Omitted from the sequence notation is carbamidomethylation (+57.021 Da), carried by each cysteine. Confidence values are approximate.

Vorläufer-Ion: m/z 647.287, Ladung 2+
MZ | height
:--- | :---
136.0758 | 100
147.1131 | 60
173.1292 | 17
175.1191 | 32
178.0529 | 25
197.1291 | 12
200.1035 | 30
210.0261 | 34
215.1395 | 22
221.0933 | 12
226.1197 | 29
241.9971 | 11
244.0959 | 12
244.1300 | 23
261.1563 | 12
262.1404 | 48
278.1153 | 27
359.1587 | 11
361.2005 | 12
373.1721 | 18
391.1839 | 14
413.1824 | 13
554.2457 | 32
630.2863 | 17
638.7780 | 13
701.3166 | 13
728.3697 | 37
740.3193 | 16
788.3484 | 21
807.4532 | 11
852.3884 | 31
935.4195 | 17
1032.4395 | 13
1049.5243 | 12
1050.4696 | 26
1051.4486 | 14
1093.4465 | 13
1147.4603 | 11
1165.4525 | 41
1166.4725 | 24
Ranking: {"KDDFSFYEDK": "99%"}
Mods: none
Chemical formula: C59H80N12O21
Theoretical neutral mass: 1292.5561 Da
Explained intensity: 45%
Cleavages seen: 8 of 9
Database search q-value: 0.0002
Measured neutral mass: 1292.559 Da
Order not fixed by the main ion series: K1-D2
Fragment ions:
- 147.1131: y1
- 262.1404: y2
- 391.1839: y3
- 554.2457: y4
- 701.3166: y5
- 788.3484: y6
- 935.4195: y7
- 244.1300: b2
- 359.1587: b3
- 1032.4395: b8
- 1147.4603: b9
- 373.1721: y3-H2O
- 226.1197: b2-H2O
- 638.7780: precursor-NH3^2+
- 136.0758: immonium Y

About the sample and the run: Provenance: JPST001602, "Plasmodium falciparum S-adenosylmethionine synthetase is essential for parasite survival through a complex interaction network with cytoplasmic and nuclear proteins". Experimental condition: organism: Plasmodium falciparum; strain: NF54; extract: streptavidin pull-down of biotinylated proteins; method: nanoLC-MS/MS Orbitrap Exploris 480 DDA positive mode. The proteins were cleaved with trypsin. For these spectra the fragmentation method was HCD.